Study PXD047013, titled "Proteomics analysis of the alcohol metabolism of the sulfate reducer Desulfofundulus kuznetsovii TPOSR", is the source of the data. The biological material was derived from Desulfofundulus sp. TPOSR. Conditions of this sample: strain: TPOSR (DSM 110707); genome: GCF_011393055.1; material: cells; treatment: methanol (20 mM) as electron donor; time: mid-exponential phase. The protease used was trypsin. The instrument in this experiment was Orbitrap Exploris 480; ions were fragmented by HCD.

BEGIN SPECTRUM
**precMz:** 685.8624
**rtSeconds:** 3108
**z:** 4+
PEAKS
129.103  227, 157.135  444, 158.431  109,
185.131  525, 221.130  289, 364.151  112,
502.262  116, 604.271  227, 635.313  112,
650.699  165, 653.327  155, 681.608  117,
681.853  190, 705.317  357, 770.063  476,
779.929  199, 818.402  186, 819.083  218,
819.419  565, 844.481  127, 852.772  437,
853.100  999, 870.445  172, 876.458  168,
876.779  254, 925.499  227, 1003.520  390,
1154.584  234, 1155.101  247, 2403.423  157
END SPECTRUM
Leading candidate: LATFDEDVYKSLELIGKITGNEER - 0.99
PTMs: none; Chemical formula: C121H194N30O42; Error: +8.7 ppm; Matched intensity: 77%; Bond coverage: 12 of 23; Source protein: Iron complex transport system substrate-binding protein (SAMN02745219_00742, A0A1M6CSG0); Protein positions: 161-184; Precursor neutral mass: 2739.420 Da; Stretches of unproven order: D5-V8, Y9-K10, L12-I15, G16-K17, G20-N21, E22-R24
Peak identities: a2+ at 157.135, b2+ at 185.131, internal TFD at 364.151, y9++ at 502.262, y5+ at 604.271, b11++ at 635.313, parent-NH3++++ at 681.608, parent-NH3++++ isotope at 681.853, y6+ at 705.317, b21+++ at 770.063, y14++ at 779.929, y7+ at 818.402, y21+++ at 819.083, y21+++ isotope at 819.419, y22+++ at 852.772, y22+++ isotope at 853.100, y23+++ at 876.458, y16++ at 925.499, y9+ at 1003.520, y20++ at 1154.584